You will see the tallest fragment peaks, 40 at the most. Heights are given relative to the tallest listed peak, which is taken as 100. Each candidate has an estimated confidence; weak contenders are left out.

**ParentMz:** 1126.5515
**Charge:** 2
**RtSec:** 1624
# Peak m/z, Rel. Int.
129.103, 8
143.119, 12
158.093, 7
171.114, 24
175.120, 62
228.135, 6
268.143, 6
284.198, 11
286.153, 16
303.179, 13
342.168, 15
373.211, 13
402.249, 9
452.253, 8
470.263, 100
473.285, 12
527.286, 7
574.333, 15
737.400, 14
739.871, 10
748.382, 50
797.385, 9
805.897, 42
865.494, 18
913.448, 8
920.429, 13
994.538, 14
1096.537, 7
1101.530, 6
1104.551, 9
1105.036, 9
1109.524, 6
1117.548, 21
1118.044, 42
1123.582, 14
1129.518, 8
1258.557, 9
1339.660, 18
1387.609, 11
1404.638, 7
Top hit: VALENDDRSEEEKYTAVQR
Confidence: 0.99
Mods: none; Calculated mass: 2251.0717 Da; Mass error: +7.4 ppm
Peak annotations: 175.120 y1; 748.382 y12^2+; 1118.044 parent-NH3^2+; 805.897 y13^2+; 171.114 b2; 1117.548 parent-H2O^2+; 865.494 y7; 1339.660 y11; 286.153 y2-NH3; 574.333 y5; 1123.582 y9; 994.538 y8; 737.400 y6; 303.179 y2; 920.429 y15^2+; 143.119 a2; 473.285 y4; 1387.609 b12; 284.198 b3; 739.871 y12-NH3^2+; 402.249 y3; 797.385 y13-NH3^2+; 1258.557 b11; 1129.518 b10; 913.448 b8; 158.093 y1-NH3; 527.286 b5; 1101.530 a10; 228.135 internal VQ

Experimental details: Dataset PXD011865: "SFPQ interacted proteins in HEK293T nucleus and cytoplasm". The sample analysed here came from Homo sapiens. Digestion protease: trypsin. Instrument = LTQ Orbitrap Elite; fragmentation = HCD.